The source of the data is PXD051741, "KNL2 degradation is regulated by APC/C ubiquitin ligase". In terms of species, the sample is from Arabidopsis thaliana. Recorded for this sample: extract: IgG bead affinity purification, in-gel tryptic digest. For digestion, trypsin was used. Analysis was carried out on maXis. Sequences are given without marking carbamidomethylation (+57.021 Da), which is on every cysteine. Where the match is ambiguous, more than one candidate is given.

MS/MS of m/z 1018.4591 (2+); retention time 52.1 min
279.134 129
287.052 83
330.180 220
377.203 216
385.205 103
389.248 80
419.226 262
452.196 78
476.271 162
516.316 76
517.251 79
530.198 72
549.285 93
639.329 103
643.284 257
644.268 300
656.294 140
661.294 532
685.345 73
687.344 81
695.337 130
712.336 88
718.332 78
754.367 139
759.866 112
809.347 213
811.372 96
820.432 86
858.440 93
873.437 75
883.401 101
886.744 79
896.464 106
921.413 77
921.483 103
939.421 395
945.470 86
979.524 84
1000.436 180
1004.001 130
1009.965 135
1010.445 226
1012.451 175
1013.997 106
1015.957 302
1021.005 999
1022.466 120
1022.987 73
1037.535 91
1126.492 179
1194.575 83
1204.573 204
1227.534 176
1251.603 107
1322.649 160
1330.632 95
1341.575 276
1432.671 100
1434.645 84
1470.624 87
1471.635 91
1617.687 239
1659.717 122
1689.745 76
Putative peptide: FSLAFENTNEEDYVTEK (very high, 99%)
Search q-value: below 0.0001
Observed mass: 2034.904 Da
Interpreted peaks: 330.180 b3-H2O, 377.203 y3, 419.226 b4, 476.271 y4, 639.329 y5, 695.337 b6, 754.367 y6, 809.347 y13++, 883.401 y7, 1012.451 y8, 1126.492 y9, 1227.534 y10, 1341.575 y11, 1470.624 y12, 1471.635 y12 iso1, 1617.687 y13, 1659.717 b14